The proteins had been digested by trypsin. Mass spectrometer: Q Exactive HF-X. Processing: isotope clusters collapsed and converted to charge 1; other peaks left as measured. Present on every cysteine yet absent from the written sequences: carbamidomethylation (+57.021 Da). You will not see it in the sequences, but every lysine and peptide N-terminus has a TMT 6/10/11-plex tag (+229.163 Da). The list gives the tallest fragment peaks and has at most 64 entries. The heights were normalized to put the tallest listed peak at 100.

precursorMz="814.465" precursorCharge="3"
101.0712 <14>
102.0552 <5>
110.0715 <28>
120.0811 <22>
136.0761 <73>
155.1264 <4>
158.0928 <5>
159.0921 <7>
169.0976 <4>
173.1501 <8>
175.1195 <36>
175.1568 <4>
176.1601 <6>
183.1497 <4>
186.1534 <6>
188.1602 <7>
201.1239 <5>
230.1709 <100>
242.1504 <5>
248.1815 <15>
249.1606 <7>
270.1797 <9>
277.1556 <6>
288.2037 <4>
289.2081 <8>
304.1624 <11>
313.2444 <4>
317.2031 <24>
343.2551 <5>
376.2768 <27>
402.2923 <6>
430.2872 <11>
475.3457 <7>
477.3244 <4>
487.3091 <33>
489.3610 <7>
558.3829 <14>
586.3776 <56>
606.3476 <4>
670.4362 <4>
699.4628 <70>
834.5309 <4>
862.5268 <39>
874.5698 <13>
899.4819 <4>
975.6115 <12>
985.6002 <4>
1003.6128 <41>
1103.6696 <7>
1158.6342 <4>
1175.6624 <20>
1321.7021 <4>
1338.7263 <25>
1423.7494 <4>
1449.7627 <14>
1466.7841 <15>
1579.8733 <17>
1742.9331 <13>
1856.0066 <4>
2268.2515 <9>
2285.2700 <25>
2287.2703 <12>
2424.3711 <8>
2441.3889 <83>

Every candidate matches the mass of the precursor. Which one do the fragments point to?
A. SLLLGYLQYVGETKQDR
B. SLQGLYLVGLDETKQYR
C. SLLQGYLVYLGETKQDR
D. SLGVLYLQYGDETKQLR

D fits best.

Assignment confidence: 0.99
Peak assignments: Imm-Q (101.0712), Imm-E (102.0552), Imm-Y (136.0761), y1-NH3 (158.0928), y1 (175.1195), whole tag (230.1709), internal LQ (242.1504), internal LY-CO (249.1606), internal LGV (270.1797), internal LY (277.1556), y2 (288.2037), a1 (289.2081), b1 (317.2031), a2 (402.2923), b2 (430.2872), b3 (487.3091), a4 (558.3829), b4 (586.3776), b5 (699.4628), a6 (834.5309), b6 (862.5268), y5 (874.5698), b7 (975.6115), y6-H2O (985.6002), y6 (1003.6128), b8 (1103.6696), y8-NH3 (1158.6342), y8 (1175.6624), y9-NH3 (1321.7021), y9 (1338.7263), y10-NH3 (1449.7627), y10 (1466.7841), y11 (1579.8733), y12 (1742.9331), y13 (1856.0066), parent (2441.3889)